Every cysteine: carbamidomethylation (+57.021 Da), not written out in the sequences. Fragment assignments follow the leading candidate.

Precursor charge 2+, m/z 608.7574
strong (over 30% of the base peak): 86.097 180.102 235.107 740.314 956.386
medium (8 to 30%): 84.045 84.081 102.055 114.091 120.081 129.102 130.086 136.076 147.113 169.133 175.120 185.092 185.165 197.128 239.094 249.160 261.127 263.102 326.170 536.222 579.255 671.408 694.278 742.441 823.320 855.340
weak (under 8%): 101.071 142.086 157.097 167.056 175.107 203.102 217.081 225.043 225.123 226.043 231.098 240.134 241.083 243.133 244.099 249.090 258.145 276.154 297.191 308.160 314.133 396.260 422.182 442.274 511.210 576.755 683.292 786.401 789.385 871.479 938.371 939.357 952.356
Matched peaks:
ion	m/z
imm(L/I)	86.097
imm(F)	120.081
y1	175.120
b2-CH4SO	197.128
b2	261.127
y3	422.182
y4	536.222
p-CH4SO++	576.755
y5	683.292
y6	740.314
y7	855.340
y8-H2O	938.371
y8-NH3	939.357
y8	956.386
First choice: LM(+15.99)TDGFNSCR
Confidence in the match: 50%
Alternatives: IM(+15.99)TDGFNSCR (confidence 50%)
The I/L forms fit the peaks equally well.
Measured neutral mass: 1215.500 Da

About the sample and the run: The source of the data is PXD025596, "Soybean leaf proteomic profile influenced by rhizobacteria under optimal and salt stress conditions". Source organism: Glycine max. Leaf protein extracted with a plant total protein kit after methanol/acetone washes, tryptic digestion, shotgun LC-MS/MS on Orbitrap, Mascot search against soybean RefSeq. The sample: material: leaf; setting: growth chamber, vermiculite; time: 28 days after planting. The protease used was trypsin. The experiment used Q Exactive HF as its mass spectrometer.